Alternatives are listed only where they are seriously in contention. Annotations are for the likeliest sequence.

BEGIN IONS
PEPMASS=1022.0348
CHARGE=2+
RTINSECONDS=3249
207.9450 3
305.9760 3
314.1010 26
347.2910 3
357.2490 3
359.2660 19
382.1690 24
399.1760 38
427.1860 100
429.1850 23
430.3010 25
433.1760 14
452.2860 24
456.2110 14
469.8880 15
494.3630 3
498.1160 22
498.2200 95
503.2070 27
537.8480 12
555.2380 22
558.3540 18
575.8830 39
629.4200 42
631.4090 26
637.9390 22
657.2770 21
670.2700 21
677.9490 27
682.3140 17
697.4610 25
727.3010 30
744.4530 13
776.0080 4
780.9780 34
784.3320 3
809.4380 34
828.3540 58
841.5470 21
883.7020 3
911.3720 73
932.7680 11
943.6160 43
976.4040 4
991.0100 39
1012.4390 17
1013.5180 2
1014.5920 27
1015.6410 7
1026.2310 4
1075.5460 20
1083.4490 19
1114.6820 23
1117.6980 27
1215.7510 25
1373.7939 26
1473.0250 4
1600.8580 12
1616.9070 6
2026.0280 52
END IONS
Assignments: y3 359.2660, y4 430.3010, y5 558.3540, y8 841.5470, y11 1114.6820, y12 1215.7510, y14 1373.7939, y17 1616.9070, b3 314.1010, b4 427.1860, b5 498.2200, b6 555.2380, b7 670.2700, b8 727.3010, b10-H2O 911.3720, b11-H2O 1012.4390, b12-H2O 1083.4490, p-NH3^2 1013.5180
Match: TN[Ammonia-loss]DLAGDGTTTATVLAQAIVK, 70%; another sequence or form, 30%

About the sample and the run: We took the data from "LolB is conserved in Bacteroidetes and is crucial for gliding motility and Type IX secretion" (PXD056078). Material from Flavobacterium johnsoniae was analysed. The digesting enzyme was trypsin. Measured on timsTOF Pro.